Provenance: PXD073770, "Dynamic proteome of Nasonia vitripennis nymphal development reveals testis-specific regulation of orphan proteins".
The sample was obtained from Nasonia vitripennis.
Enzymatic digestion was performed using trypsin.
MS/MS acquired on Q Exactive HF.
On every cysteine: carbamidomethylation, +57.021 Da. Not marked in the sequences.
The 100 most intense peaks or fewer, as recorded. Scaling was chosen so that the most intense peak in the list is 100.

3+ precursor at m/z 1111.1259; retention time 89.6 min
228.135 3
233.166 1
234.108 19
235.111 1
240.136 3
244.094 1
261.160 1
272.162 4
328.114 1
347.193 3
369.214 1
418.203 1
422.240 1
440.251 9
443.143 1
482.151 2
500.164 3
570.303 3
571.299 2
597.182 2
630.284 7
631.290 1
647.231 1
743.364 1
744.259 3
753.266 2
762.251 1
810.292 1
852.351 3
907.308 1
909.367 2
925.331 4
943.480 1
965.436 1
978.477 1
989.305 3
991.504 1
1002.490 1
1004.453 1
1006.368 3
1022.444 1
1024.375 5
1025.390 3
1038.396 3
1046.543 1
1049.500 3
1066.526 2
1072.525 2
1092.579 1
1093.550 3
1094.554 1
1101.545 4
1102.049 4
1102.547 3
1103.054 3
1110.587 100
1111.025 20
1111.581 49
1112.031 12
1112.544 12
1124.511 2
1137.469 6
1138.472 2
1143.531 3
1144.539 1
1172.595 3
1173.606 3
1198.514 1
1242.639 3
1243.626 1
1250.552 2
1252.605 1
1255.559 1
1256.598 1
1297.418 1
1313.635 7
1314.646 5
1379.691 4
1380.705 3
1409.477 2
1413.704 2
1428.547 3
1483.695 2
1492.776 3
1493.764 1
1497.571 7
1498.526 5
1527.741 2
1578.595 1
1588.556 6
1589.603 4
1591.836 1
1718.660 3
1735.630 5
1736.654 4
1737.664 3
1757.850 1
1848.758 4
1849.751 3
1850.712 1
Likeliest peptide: SIAPAPSNDDDDDDCFIIDGPDDDFYVITN
ID confidence: 90%
PTMs: only the fixed ones
Chemical formula: C142H203N33O58S
Error: -3.4 ppm
Share of listed intensity explained: 15%
Cleavages seen: 11 of 29
Stretches of unproven order: S1-A3, P6-D14, I18-D19, P21-V27, T29-N30
Explained peaks:
y(2): 234.108
y(3): 347.193
y(10): 1198.514
y(11): 1255.559
b(3): 272.162
b(4): 369.214
b(5): 440.251
b(14): 1428.547
b(15): 1588.556
b(16): 1735.630
b(17): 1848.758
b(5)-H2O: 422.240
internal-APA: 240.136
internal-PDD: 328.114
internal-PDDD: 443.143
y(2) 13C: 235.111
b(17) 13C: 1849.751